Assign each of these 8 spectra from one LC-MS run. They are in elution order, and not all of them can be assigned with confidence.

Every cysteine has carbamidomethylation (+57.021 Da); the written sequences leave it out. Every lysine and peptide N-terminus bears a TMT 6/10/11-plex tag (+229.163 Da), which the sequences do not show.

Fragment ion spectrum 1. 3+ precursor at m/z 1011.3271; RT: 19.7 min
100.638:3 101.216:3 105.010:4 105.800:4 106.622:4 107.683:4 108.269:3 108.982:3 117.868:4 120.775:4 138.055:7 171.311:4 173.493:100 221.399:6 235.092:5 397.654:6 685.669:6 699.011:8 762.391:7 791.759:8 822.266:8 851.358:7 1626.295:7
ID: none found

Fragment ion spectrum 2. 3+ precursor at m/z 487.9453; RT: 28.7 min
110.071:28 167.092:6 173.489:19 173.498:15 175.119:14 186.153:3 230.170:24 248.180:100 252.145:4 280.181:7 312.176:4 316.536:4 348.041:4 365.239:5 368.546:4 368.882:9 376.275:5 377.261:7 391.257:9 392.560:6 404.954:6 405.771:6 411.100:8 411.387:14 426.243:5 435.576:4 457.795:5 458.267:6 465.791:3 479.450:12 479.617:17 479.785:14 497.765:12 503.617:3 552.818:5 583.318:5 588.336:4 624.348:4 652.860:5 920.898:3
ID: no confident match

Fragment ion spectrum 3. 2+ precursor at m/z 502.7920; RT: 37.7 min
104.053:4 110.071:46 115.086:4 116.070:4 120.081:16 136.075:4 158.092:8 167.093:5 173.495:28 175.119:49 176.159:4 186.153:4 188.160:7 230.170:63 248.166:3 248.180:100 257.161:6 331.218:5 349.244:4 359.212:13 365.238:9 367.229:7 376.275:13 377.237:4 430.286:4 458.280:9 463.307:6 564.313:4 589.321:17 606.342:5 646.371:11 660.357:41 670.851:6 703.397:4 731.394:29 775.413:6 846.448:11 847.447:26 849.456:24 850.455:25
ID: EVMAAVR
Confidence: fairly confident, 85%
Elemental formula: C40[13C]4H78N11[15N]O12S
Mass error: +0.7 ppm
Annotation:
104.053 4 Imm-M
110.071 46 unassigned
115.086 4 unassigned
116.070 4 unassigned
120.081 16 unassigned
136.075 4 unassigned
158.092 8 y_1-NH3
167.093 5 unassigned
173.495 28 unassigned
175.119 49 y_1
176.159 4 unassigned
186.153 4 unassigned
188.160 7 unassigned
230.170 63 cleaved tag
248.166 3 unassigned
248.180 100 unassigned
257.161 6 y_2-NH3
331.218 5 a_1
349.244 4 unassigned
359.212 13 b_1
365.238 9 unassigned
367.229 7 unassigned
376.275 13 unassigned
377.237 4 unassigned
430.286 4 a_2
458.280 9 b_2
463.307 6 unassigned
564.313 4 unassigned
589.321 17 b_3
606.342 5 unassigned
646.371 11 y_6
660.357 41 b_4
670.851 6 unassigned
703.397 4 a_5
731.394 29 b_5
775.413 6 unassigned
846.448 11 unassigned
847.447 26 unassigned
849.456 24 unassigned
850.455 25 unassigned

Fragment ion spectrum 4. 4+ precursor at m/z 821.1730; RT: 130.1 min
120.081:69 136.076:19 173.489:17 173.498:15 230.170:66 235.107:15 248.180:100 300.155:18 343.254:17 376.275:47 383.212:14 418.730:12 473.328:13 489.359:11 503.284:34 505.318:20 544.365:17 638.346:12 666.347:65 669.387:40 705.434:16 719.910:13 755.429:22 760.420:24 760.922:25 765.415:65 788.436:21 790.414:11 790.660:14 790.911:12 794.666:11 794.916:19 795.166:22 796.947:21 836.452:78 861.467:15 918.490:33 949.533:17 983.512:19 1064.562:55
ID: not identified

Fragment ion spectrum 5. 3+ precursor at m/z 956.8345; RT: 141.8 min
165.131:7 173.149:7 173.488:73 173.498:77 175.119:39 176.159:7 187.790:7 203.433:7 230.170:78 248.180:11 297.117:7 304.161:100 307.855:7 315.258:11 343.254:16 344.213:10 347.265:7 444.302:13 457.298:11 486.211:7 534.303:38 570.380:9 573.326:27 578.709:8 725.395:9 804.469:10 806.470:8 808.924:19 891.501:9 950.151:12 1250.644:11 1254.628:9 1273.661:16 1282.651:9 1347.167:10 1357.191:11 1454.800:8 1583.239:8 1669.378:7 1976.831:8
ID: unknown

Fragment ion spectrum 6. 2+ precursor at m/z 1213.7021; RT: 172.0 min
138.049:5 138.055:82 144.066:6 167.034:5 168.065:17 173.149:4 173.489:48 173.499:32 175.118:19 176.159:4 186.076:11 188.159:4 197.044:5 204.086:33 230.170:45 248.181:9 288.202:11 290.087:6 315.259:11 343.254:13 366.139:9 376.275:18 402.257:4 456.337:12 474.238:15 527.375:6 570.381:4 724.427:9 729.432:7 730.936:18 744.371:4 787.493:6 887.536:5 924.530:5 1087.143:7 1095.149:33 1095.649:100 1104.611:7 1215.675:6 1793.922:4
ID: no reliable match

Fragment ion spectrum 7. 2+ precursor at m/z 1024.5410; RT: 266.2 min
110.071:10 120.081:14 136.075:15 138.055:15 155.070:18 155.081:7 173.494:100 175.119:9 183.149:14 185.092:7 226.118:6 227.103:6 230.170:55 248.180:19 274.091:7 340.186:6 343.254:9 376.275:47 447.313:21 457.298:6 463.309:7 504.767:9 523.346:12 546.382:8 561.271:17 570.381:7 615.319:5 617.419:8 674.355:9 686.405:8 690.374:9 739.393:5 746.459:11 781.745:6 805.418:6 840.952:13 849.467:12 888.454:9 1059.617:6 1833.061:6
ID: unidentified

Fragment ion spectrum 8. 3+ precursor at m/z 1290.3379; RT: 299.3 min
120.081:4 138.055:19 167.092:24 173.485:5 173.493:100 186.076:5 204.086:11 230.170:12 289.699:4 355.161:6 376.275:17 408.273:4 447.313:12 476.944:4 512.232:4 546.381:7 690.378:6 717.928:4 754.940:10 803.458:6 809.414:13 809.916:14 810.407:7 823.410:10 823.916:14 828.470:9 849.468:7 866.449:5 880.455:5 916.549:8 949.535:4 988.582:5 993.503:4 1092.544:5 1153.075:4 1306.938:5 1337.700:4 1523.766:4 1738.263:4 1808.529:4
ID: not identified

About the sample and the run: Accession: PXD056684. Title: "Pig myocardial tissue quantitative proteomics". This one is from Sus scrofa domesticus. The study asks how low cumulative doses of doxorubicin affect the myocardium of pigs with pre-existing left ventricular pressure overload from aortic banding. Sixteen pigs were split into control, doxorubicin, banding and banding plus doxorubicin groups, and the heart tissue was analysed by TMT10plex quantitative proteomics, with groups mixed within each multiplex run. Peptides were generated by digestion with trypsin. Instrument: Orbitrap Fusion (fragmentation by HCD).